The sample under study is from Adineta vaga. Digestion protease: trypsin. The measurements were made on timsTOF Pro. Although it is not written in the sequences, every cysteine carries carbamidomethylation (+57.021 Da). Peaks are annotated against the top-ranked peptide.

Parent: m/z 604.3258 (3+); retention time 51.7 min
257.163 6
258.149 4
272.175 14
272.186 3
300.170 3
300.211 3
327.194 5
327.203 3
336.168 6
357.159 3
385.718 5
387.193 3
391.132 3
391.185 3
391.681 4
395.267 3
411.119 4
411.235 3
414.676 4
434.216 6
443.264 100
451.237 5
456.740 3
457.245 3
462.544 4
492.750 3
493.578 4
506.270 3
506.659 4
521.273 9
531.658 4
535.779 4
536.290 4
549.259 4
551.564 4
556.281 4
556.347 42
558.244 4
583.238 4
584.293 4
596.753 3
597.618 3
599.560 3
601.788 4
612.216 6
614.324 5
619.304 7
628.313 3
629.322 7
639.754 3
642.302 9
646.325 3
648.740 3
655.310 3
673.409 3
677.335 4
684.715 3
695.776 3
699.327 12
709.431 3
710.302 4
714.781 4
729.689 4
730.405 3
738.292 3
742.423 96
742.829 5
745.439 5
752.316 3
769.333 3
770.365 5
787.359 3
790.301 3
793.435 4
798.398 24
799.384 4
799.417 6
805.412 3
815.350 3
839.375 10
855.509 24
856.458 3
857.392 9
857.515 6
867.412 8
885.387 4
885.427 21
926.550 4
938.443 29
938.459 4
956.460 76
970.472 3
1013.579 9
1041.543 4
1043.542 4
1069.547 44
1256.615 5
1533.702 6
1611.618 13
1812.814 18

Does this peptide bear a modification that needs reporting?
The answer is no.

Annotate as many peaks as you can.
y4 443.264; y6 742.423; b9 956.460; b10 1069.547; y5 556.347; b9-H2O 938.443; y7 855.509; b7 798.398; b8 885.427; int(LW-CO) 272.175; b6 699.327; b5 642.302; y9 1013.579; b8-H2O 867.412; b11-H2O²⁺ 619.304; b8-H2O²⁺ 434.216; y2-H2O 257.163; y2-NH3 258.149; y8 926.550; b11²⁺ 628.313; b7-NH3²⁺ 391.185; int(LW) 300.170; y15²⁺ 856.458

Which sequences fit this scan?
VQNHYGVSALWIPAQK
Estimated confidence: 99%

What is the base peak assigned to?
The peak at m/z 443.264 is assigned to y4, which represents the last 4 residues (PAQK), charge 1+.